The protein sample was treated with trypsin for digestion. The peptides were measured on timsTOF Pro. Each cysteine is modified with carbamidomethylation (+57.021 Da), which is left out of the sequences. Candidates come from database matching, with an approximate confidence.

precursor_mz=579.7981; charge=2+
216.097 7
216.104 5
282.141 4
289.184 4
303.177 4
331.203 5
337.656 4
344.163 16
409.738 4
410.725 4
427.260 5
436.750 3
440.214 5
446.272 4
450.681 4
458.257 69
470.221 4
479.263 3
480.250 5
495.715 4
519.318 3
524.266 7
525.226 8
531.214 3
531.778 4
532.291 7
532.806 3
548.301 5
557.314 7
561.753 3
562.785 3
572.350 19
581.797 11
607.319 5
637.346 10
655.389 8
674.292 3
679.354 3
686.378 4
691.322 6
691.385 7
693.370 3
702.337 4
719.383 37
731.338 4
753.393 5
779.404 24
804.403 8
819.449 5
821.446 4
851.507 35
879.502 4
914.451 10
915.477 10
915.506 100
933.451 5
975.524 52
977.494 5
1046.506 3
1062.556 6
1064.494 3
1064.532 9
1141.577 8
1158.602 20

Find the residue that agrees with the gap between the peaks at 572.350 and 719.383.
A difference of 147.033 is observed; it matches methionine (M) with oxidation, residue mass 147.035.

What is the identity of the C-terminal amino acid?
Arginine [R].

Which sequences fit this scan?
NEPVM[Oxidation]GAIVGR
Match probability: 99%

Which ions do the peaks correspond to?
a2	216.097
int. PVM[Oxidation]	344.163
b4	440.214
y9 2+	458.257
y6	572.350
y7-CH4SO	655.389
y7	719.383
y9-CH4SO	851.507
y9	915.506

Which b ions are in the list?
b4.

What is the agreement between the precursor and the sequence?
Using the theoretical m/z of 579.8004, one obtains an error of -4.0 ppm.

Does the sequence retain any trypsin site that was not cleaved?
The peptide contains none.

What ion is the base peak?
m/z 915.506: y9, the last 9 residues (PVMGAIVGR), charge 1+.